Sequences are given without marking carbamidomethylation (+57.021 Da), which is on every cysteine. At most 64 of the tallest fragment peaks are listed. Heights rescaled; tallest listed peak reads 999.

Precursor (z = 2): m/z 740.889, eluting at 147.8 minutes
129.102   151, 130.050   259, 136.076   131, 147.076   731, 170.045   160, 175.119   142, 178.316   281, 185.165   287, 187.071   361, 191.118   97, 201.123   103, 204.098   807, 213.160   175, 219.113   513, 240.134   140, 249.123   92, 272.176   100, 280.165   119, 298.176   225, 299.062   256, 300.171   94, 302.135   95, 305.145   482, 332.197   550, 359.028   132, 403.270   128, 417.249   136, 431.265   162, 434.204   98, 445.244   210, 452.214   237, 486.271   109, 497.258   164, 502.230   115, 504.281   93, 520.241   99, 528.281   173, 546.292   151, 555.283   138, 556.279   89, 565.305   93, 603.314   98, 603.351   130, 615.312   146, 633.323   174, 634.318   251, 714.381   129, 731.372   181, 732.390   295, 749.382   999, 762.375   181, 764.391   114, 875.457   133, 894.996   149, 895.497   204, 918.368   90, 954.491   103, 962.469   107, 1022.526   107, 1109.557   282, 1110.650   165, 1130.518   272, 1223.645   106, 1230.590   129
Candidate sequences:
- FALVTAEPSLFTGQ (prob. 0.99)
PTMs: none | Elemental formula: C69H105N15O21 | Calculated mass: 1479.7609 Da | Bonds covered: 9 of 13 | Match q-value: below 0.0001
Assignments:
- 130.050: y1-17
- 147.076: y1
- 185.165: internal LV-28
- 187.071: y2-17
- 191.118: a2
- 201.123: internal VT
- 204.098: y2
- 213.160: internal LV
- 219.113: b2
- 249.123: internal FT
- 280.165: internal PSL-18
- 298.176: internal PSL
- 302.135: internal TAE
- 305.145: y3
- 332.197: b3
- 403.270: a4
- 431.265: b4
- 434.204: y4-18
- 445.244: internal PSLF
- 452.214: y4
- 546.292: internal PSLFT
- 603.314: internal PSLFTG
- 603.351: b6
- 634.318: y6-18
- 714.381: b7-18
- 731.372: y7-18
- 732.390: b7
- 749.382: y7

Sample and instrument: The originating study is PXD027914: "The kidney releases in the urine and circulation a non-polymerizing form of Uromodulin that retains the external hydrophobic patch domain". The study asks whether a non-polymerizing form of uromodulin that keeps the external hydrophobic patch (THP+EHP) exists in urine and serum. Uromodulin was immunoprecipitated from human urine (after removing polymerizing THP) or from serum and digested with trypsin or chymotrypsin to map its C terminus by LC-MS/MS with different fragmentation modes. Recorded for this sample: organism: Homo sapiens; method: Orbitrap Fusion Lumos, trypsin digest, EThcD. Cleaved with trypsin. Tandem mass spectra were obtained by HCD.